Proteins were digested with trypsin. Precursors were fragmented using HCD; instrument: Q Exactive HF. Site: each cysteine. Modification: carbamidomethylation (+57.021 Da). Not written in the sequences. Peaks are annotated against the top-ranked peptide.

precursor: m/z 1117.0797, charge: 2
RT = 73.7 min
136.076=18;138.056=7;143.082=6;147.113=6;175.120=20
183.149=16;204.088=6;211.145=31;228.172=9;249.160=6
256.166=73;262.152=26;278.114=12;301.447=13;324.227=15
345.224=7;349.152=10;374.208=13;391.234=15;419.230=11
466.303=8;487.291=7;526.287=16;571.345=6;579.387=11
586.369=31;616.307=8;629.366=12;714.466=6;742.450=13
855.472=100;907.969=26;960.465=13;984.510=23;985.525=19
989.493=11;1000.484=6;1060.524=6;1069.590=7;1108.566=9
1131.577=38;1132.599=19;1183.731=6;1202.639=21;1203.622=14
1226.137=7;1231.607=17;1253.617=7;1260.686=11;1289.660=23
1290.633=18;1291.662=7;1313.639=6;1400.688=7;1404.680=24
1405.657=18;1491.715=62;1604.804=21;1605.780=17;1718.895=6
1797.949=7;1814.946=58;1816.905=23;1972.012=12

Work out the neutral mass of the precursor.
Multiplying (m/z − 1.00728) by 2 gives a neutral mass of 2232.145 Da.

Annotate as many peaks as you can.
175.12 is y1; 345.22 is y3; 586.37 is y5; 855.47 is y8; 984.51 is y9; 1131.58 is y10; 1202.64 is y11; 1289.66 is y12; 1404.68 is y13; 1491.72 is y14; 1604.80 is y15; 1814.95 is y17; 907.97 is y17++; 989.49 is y18++; 143.08 is b2; 256.17 is b3; 419.23 is b4; 629.37 is b6; 742.45 is b7; 228.17 is a3; 391.23 is a4; 1108.57 is precursor-NH3++; 183.15 is int PL-CO; 211.15 is int PL; 324.23 is int PLL; 374.21 is int LYP; 487.29 is int LYPL; 526.29 is int PLLSD; 136.08 is immonium Y

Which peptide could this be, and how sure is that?
AALYPLLSDSAFEPGDLQAVR 99%

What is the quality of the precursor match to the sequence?
From the calculated m/z, 1117.0786, an error of +1.0 ppm follows.

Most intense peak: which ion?
Ion y8 is the peak at m/z 855.472: the last 8 residues (PGDLQAVR), charge 1+.